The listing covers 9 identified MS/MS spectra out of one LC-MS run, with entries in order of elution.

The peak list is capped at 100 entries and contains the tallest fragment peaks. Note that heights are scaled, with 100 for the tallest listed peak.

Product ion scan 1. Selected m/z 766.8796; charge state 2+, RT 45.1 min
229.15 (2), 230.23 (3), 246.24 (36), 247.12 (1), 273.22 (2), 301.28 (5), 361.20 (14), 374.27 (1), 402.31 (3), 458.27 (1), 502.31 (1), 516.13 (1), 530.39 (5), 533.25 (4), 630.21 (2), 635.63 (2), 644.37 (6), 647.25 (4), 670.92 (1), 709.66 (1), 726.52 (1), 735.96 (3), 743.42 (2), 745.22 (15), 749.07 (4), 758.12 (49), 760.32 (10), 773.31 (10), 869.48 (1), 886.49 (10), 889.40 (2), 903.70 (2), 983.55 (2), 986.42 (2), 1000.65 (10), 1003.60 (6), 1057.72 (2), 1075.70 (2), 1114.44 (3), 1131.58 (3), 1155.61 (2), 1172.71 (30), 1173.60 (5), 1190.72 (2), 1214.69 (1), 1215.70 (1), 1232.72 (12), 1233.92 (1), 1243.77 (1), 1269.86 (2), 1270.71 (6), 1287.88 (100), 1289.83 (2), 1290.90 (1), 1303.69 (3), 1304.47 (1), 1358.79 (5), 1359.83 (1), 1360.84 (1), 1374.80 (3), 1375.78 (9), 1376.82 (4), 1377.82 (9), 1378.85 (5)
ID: (+229.16)-ATQNELNGDDAR
Probability: 99%
Not ruled out: nothing close
Residues the ladder does not order: none
Peaks accounted for: {"246.24": "y2", "273.22": "a1", "301.28": "b1", "361.20": "y3", "402.31": "b2", "530.39": "b3", "533.25": "y5", "630.21": "y6-17", "644.37": "b4", "647.25": "y6", "758.12": "prec-18^2", "760.32": "y7", "773.31": "b5", "886.49": "b6", "889.40": "y8", "1000.65": "b7", "1003.60": "y9", "1057.72": "b8", "1114.44": "y10-17", "1131.58": "y10", "1155.61": "b9-17", "1172.71": "b9", "1173.60": "b9 isotope", "1232.72": "y11", "1233.92": "y11 isotope", "1270.71": "b10-17", "1287.88": "b10", "1358.79": "b11", "1359.83": "b11 isotope"}

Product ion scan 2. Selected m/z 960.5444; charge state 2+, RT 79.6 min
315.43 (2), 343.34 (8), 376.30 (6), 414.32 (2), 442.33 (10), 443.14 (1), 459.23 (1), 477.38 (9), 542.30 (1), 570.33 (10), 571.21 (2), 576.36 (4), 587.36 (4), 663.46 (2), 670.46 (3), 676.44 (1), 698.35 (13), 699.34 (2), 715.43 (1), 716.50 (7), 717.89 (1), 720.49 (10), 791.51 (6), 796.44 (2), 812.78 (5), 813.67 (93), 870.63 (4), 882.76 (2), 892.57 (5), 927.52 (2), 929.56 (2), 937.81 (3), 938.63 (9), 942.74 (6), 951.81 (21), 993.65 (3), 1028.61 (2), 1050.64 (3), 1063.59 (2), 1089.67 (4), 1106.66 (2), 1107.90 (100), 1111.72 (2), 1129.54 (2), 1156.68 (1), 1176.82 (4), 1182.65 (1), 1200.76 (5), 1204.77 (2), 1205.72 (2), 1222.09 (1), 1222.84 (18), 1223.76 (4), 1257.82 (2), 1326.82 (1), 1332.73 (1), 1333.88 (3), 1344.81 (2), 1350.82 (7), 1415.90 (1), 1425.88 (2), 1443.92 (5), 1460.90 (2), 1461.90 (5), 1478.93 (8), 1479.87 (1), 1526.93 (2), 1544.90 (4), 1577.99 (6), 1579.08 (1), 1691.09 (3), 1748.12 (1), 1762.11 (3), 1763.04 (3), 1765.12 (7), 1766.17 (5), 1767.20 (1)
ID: (+229.16)-LVQQN(+0.98)GGTTAGSVTK(+229.16)
Probability: 99%
Not ruled out: nothing close
Residues the ladder does not order: none
Peaks accounted for: {"315.43": "a1", "343.34": "b1", "376.30": "y1", "442.33": "b2", "443.14": "b2 isotope", "477.38": "y2", "570.33": "b3", "571.21": "b3 isotope", "576.36": "y3", "663.46": "y4", "670.46": "a4", "698.35": "b4", "699.34": "b4 isotope", "720.49": "y5", "791.51": "y6", "796.44": "b5-17", "813.67": "b5", "870.63": "b6", "892.57": "y7", "927.52": "b7", "951.81": "prec-18^2", "993.65": "y8", "1028.61": "b8", "1050.64": "y9", "1089.67": "y10-18", "1107.90": "y10", "1129.54": "b9", "1200.76": "b10", "1222.84": "y11", "1223.76": "y11 isotope", "1333.88": "y12-17", "1344.81": "b12", "1350.82": "y12", "1425.88": "b13-18", "1443.92": "b13", "1461.90": "y13-17", "1478.93": "y13", "1479.87": "y13 isotope", "1544.90": "b14", "1577.99": "y14", "1579.08": "y14 isotope"}

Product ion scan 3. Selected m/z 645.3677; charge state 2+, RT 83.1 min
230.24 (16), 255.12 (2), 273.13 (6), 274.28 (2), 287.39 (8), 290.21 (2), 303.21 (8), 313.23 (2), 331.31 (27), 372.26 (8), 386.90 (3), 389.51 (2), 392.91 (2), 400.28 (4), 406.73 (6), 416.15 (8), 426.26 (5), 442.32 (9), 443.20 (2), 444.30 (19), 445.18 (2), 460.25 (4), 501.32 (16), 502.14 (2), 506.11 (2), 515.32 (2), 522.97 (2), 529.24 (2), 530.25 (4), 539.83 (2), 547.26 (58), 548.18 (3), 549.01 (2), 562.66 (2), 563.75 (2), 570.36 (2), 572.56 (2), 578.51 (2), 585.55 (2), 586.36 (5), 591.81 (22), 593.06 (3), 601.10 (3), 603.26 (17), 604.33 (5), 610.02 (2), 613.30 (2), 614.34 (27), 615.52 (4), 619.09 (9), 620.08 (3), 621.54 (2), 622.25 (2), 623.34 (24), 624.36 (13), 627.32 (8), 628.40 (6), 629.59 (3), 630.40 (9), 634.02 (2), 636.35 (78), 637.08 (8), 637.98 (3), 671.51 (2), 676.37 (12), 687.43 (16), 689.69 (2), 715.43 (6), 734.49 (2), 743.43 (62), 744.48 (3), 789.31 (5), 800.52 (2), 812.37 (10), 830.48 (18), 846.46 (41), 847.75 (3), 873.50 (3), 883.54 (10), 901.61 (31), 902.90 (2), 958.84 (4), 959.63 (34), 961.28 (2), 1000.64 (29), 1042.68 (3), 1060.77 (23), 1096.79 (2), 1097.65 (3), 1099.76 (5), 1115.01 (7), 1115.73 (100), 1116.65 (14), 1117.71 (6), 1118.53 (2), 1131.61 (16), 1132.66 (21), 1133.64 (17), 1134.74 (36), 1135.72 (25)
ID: (+229.16)-TLGLQ(+0.98)SAVDR
Probability: 99%
Not ruled out: nothing close
Residues the ladder does not order: none
Peaks accounted for: {"273.13": "y2-17", "303.21": "a1", "331.31": "b1", "372.26": "y3-17", "426.26": "b2-18", "442.32": "y4-18", "444.30": "b2", "445.18": "b2 isotope", "460.25": "y4", "501.32": "b3", "502.14": "b3 isotope", "530.25": "y5-17", "547.26": "y5", "548.18": "y5 isotope", "586.36": "a4", "614.34": "b4", "615.52": "b4 isotope", "636.35": "prec-18^2", "676.37": "y6", "715.43": "a5", "743.43": "b5", "744.48": "b5 isotope", "830.48": "b6", "846.46": "y8", "873.50": "a7", "883.54": "b7-18", "901.61": "b7", "959.63": "y9", "1000.64": "b8", "1097.65": "b9-18", "1115.73": "b9", "1116.65": "b9 isotope"}

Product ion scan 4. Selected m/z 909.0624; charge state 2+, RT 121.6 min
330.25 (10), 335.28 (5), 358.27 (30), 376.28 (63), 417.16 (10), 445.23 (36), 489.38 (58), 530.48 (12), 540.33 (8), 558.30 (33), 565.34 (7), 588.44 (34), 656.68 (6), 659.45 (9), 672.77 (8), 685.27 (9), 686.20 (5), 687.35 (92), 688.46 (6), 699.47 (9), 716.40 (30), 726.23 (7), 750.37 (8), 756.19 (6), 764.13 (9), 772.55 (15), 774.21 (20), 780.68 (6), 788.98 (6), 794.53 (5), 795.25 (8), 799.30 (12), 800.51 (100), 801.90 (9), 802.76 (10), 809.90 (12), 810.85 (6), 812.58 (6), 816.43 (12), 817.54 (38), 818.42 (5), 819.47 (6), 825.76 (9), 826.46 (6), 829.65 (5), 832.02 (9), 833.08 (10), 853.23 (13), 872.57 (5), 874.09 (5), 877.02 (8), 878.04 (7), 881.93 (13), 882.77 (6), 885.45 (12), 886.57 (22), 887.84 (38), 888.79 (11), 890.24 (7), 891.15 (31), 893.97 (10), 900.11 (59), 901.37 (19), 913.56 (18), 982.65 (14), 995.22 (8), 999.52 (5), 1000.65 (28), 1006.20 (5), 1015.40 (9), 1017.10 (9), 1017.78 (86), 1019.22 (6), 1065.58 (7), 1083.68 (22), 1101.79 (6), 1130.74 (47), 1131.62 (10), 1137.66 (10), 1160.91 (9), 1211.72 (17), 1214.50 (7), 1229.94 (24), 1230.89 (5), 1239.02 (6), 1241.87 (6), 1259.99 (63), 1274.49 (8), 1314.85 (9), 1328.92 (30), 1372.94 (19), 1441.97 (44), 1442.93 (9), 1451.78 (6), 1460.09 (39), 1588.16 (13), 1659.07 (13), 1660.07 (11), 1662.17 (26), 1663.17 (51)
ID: (+229.16)-QSIQ(+0.98)ILSTQVLK(+229.16)
Probability: 99%
Not ruled out: nothing close
Residues the ladder does not order: none
Peaks accounted for: {"330.25": "a1", "358.27": "b1", "376.28": "y1", "417.16": "a2", "445.23": "b2", "489.38": "y2", "530.48": "a3", "540.33": "b3-18", "558.30": "b3", "588.44": "y3", "659.45": "a4", "687.35": "b4", "688.46": "b4 isotope", "699.47": "y4-17", "716.40": "y4", "772.55": "a5", "800.51": "b5", "817.54": "y5", "818.42": "y5 isotope", "886.57": "y6-18", "900.11": "prec-18^2", "913.56": "b6", "982.65": "b7-18", "999.52": "y7-18", "1000.65": "b7", "1017.78": "y7", "1083.68": "b8-18", "1101.79": "b8", "1130.74": "y8", "1131.62": "y8 isotope", "1211.72": "b9-18", "1229.94": "b9", "1230.89": "b9 isotope", "1241.87": "y9-18", "1259.99": "y9", "1328.92": "b10", "1372.94": "y10", "1441.97": "b11", "1442.93": "b11 isotope", "1460.09": "y11"}

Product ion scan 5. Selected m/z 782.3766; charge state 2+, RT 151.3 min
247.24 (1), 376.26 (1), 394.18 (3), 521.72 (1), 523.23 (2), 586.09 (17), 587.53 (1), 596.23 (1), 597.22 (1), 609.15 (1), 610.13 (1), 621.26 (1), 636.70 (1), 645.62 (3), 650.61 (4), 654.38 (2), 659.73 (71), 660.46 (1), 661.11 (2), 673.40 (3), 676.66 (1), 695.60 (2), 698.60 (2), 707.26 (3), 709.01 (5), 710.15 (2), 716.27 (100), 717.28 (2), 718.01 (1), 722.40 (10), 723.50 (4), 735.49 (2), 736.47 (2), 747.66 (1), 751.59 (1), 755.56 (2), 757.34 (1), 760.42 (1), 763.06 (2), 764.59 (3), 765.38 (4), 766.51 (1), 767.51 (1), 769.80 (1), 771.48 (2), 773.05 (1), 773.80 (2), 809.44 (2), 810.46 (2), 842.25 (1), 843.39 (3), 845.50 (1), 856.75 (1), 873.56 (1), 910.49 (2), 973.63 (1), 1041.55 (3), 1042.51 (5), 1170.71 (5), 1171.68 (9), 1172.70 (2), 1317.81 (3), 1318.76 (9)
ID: (+229.16)-SEYLSTMEFLD
Probability: 90%
Not ruled out: nothing close
Residues the ladder does not order: S1-L4, L10-D11
Peaks accounted for: {"394.18": "y3", "523.23": "y4", "654.38": "y5", "722.40": "b4", "723.50": "b4 isotope", "809.44": "b5", "1041.55": "b7", "1170.71": "b8", "1317.81": "b9"}

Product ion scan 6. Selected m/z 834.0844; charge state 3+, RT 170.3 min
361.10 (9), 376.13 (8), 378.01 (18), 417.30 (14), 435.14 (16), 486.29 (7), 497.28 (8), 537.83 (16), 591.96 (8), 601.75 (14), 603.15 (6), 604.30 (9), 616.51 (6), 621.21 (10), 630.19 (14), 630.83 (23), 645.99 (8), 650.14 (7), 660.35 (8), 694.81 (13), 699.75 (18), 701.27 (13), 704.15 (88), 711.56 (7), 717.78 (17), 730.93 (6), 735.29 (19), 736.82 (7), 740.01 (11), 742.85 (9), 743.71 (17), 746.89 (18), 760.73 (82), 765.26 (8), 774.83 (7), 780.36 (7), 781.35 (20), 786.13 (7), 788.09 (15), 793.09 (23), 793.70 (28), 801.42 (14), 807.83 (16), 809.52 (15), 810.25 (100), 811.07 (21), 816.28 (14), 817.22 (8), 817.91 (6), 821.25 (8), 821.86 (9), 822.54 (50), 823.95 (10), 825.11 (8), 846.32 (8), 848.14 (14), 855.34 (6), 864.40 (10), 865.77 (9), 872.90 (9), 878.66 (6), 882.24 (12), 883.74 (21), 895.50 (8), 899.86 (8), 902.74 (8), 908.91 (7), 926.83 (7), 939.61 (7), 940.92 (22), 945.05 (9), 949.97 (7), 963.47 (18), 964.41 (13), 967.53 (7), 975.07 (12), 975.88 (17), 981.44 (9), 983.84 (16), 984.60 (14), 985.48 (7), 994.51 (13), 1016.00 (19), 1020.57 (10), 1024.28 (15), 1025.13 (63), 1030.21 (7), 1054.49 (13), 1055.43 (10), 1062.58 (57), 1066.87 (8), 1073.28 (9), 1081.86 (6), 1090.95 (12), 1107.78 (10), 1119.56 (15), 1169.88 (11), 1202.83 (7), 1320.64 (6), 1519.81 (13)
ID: (+229.16)-LADNC(+57.02)TGLQGFLVFNSVGGGTGS
Probability: 90%
Not ruled out: nothing close
Residues the ladder does not order: L1-F11, G19-T21, G22-S23
Peaks accounted for: {"378.01": "y5", "435.14": "y6", "603.15": "y8-18", "621.21": "y8", "704.15": "b11^2", "735.29": "y9", "760.73": "b12^2", "810.25": "b13^2", "864.40": "y10-18", "882.24": "y10", "883.74": "b14^2", "975.07": "b16-18^2", "981.44": "y11", "983.84": "b16^2", "1169.88": "b21^2", "1519.81": "b12"}

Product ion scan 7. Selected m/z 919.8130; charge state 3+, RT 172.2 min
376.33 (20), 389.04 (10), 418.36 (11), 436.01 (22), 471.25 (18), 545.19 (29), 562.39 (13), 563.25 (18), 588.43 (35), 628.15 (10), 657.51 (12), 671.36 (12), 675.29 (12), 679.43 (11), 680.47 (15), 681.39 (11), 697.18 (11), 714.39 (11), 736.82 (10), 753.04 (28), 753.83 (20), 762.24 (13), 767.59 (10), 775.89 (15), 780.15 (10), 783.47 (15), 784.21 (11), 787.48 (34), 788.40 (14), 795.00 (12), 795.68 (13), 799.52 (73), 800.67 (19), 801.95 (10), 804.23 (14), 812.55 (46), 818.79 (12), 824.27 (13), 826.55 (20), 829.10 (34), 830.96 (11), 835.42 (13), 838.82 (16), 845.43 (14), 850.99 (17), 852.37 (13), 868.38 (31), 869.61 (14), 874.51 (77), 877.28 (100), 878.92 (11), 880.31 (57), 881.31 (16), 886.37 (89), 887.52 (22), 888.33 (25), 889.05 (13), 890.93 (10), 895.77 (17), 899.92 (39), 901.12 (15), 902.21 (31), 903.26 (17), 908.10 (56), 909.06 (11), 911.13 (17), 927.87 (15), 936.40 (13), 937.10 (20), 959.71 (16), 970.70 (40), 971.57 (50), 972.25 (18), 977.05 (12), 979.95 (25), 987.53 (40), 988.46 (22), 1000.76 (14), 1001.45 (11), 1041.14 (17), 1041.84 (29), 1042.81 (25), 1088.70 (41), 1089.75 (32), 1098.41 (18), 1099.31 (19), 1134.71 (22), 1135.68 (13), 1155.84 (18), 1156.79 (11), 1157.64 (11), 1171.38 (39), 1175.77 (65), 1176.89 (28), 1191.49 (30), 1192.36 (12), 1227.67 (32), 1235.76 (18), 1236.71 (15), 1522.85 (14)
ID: (+229.16)-VFPTITAESPSYTFTSPNGLLNAT
Probability: 99%
Not ruled out: nothing close
Residues the ladder does not order: V1-I5, T6-A7, P10-Y12, T15-S16, P17-N18, G19-L20, L21-T24
Peaks accounted for: {"418.36": "y4", "588.43": "y6", "762.24": "b12^2", "787.48": "b5", "788.40": "b5 isotope", "799.52": "y8", "800.67": "y8 isotope", "812.55": "b13^2", "877.28": "b14-18^2", "886.37": "b14^2 or y9", "959.71": "b7", "987.53": "y10", "988.46": "y10 isotope", "1088.70": "b8", "1089.75": "b8 isotope", "1134.71": "y11", "1135.68": "y11 isotope", "1175.77": "b9", "1176.89": "b9 isotope", "1235.76": "y12", "1236.71": "y12 isotope", "1522.85": "b12"}

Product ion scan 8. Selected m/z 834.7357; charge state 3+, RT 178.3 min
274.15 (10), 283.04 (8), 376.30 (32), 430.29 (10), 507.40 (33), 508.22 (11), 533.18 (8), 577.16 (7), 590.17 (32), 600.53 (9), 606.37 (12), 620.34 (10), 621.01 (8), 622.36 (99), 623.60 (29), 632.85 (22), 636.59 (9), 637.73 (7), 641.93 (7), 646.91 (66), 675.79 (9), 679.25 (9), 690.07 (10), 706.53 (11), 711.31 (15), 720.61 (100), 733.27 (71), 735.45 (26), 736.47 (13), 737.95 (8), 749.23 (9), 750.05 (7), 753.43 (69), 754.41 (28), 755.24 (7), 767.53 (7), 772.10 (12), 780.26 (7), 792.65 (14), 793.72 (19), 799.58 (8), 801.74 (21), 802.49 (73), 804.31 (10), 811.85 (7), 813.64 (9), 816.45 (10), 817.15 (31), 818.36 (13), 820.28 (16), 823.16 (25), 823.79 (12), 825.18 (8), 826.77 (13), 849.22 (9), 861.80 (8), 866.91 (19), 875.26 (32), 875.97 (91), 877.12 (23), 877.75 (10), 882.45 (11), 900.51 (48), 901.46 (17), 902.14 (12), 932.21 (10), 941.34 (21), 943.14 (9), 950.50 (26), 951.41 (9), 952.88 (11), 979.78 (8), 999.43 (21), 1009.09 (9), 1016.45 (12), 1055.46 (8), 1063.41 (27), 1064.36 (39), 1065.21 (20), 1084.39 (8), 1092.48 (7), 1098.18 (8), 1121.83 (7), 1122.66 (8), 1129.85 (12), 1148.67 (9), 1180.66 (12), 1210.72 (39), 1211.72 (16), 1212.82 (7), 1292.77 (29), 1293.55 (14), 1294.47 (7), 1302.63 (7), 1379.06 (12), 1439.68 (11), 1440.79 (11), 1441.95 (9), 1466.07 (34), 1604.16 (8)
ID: (+229.16)-FGWDSQN(+0.98)GGIFYFMDMK(+229.16)
Probability: 90%
Not ruled out: (+229.16)-FGWDSQ(+0.98)NGGIFYFMDMK(+229.16) - 5%
Localization is not certain.
Residues the ladder does not order: F1-W3, S5-Q6, N7-G8
Peaks accounted for (best match): {"376.30": "y1", "507.40": "y2", "508.22": "y2 isotope", "590.17": "b9^2", "620.34": "b3", "622.36": "y3", "646.91": "b10^2", "720.61": "b11^2", "735.45": "b4", "736.47": "b4 isotope", "753.43": "y4", "754.41": "y4 isotope", "875.26": "b13^2", "882.45": "y5-18", "900.51": "y5", "901.46": "y5 isotope", "932.21": "b14-18^2", "950.50": "b6", "951.41": "b6 isotope", "1064.36": "b16^2", "1122.66": "b8", "1210.72": "y7", "1211.72": "y7 isotope", "1292.77": "b10", "1439.68": "b11", "1440.79": "b11 isotope"}

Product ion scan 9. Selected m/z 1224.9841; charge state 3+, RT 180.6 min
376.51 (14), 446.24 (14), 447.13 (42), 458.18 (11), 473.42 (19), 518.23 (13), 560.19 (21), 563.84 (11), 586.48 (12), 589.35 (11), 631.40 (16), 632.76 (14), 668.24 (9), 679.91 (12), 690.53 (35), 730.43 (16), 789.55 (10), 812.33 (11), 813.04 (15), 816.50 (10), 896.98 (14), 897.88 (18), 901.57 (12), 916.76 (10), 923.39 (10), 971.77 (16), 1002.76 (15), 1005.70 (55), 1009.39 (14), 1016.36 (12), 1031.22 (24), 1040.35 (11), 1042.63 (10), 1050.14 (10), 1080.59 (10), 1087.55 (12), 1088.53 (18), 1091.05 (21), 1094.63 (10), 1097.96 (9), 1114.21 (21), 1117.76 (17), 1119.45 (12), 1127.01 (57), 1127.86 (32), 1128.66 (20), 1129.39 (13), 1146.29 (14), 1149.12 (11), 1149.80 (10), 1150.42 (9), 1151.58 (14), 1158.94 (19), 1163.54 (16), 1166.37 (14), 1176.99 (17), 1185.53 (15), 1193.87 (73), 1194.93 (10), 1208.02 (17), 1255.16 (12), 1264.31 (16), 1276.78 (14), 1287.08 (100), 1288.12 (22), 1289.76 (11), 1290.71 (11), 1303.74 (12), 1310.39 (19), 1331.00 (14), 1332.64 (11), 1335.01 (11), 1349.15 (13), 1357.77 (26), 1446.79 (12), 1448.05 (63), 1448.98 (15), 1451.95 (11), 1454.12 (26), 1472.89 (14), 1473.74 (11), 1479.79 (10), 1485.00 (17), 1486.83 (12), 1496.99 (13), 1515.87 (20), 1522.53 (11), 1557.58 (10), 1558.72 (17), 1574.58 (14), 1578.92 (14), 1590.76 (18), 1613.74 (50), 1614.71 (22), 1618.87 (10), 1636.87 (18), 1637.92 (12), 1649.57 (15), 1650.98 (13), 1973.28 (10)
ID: (+229.16)-FVLTPLAYEALDSGSSFASEAC(+57.02)PEGIVAIAK(+229.16) via the M+1 peak
Probability: 99%
Not ruled out: nothing close
Residues the ladder does not order: F1-L3, P5-A7, Y8-A10, D12-S15, S16-A18, P23-I26, A28-I29
Peaks accounted for: {"376.51": "y1", "447.13": "y2", "589.35": "b3", "631.40": "y4", "690.53": "b4", "730.43": "y5", "897.88": "b15^2", "971.77": "b7", "1005.70": "b17-18^2", "1050.14": "b18^2", "1127.01": "y9", "1127.86": "y9 isotope", "1193.87": "b21^2", "1287.08": "y10", "1288.12": "y10 isotope", "1335.01": "b10", "1357.77": "y11", "1448.05": "b11", "1448.98": "b11 isotope", "1486.83": "y12", "1613.74": "b29^2"}

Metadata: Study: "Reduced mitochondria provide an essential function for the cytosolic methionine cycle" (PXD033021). The sample derives from Paratrimastix pyriformis. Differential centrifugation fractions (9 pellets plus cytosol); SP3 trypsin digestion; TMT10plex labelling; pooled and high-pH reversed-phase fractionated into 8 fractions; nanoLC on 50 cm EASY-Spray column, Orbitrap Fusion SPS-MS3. Sample conditions: material: cells; tmt channels: differential centrifugation subcellular fractions (LOPIT). Protease: trypsin. Mass spectrometer: Orbitrap Fusion. Fragmentation method: CID. Fragment tolerance: 0.5 m/z.